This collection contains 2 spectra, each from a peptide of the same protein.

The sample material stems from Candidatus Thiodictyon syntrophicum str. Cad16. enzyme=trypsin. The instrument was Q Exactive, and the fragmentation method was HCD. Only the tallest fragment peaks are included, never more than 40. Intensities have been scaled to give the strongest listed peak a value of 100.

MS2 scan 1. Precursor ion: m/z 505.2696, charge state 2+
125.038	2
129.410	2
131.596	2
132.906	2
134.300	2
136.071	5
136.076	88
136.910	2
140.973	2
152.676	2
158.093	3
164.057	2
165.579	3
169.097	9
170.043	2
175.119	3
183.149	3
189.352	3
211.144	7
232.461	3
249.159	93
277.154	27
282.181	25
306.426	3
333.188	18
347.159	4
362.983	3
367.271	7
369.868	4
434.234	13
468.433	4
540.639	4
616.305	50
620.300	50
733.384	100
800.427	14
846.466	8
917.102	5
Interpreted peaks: Imm-Y 136.08, y1-NH3 158.09, y1 175.12, a2 249.16, b2 277.15, y3 333.19, y4 434.23, y6 620.30, y7 733.38, y8 846.47
Best candidate: YLLDATGTR (confidence 99%)

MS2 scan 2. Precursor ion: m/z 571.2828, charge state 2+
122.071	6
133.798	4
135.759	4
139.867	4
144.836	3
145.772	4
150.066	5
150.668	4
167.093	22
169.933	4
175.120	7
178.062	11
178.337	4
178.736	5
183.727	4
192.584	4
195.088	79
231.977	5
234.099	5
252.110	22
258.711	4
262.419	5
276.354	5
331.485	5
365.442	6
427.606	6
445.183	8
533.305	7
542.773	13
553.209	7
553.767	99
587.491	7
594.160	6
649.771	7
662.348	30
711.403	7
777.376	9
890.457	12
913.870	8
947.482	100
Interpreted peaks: a2 167.09, y1 175.12, b2 195.09, b3-H2O 234.10, b3 252.11, y5 533.31, y10++ 542.77, y6 662.35, y7 777.38, y8 890.46, y9 947.48
Best candidate: GHGLDEGISTR (confidence 99%)

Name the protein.
CbbQ (cbbQ, H9ZYN1).

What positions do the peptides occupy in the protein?
YLLDATGTR (79-87), GHGLDEGISTR (212-222).

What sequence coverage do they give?
20 of 268 amino acid residues (7%).